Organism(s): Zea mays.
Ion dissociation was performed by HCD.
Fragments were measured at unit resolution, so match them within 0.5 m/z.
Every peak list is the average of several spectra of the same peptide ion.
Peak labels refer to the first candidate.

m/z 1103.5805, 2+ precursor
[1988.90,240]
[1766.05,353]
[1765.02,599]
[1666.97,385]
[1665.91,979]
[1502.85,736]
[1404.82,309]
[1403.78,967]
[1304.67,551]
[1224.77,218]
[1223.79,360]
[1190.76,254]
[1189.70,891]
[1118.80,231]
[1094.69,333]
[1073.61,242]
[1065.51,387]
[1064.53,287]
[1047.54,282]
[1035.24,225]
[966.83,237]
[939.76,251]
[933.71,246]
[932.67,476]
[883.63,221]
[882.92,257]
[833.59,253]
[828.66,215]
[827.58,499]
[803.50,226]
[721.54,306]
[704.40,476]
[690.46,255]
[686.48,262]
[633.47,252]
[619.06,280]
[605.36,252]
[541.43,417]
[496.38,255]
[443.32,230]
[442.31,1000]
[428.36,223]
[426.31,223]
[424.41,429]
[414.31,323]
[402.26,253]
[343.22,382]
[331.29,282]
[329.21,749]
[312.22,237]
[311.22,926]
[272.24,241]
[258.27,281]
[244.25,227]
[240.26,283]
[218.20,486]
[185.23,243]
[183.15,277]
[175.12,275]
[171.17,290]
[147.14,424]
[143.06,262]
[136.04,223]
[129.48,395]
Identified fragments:
- 147.14: y1
- 218.20: y2
- 331.29: y3
- 402.26: y4
- 932.67: y8
- 1047.54: y9
- 1118.80: y10
- 1189.70: y11
- 1304.67: y12
- 1403.78: y13
- 1502.85: y14
- 1665.91: y15
- 833.59: y15^2
- 1765.02: y16
- 882.92: y16^2
- 939.76: y17^2
- 171.17: b2
- 258.27: b3
- 329.21: b4
- 442.31: b5
- 541.43: b6
- 704.40: b7
- 803.50: b8
- 240.26: b3-H2O
- 311.22: b4-H2O
- 424.41: b5-H2O
- 686.48: b7-H2O
- 143.06: a2
- 414.31: a5
- 1094.69: p-H2O^2
- 136.04: immonium Y
- 443.32: b5 13C
- 933.71: y8 13C
- 1190.76: y11 13C
- 1404.82: y13 13C
- 1666.97: y15 13C
- 1766.05: y16 13C
Candidate sequences:
1) AVSAIVYVVDAADRENMAIAK: secure, 99%
Chemical formula: C96H160N26O31S | Monoisotopic mass: 2205.1464 Da | Explained intensity: 68% | Bonds covered: 16 of 20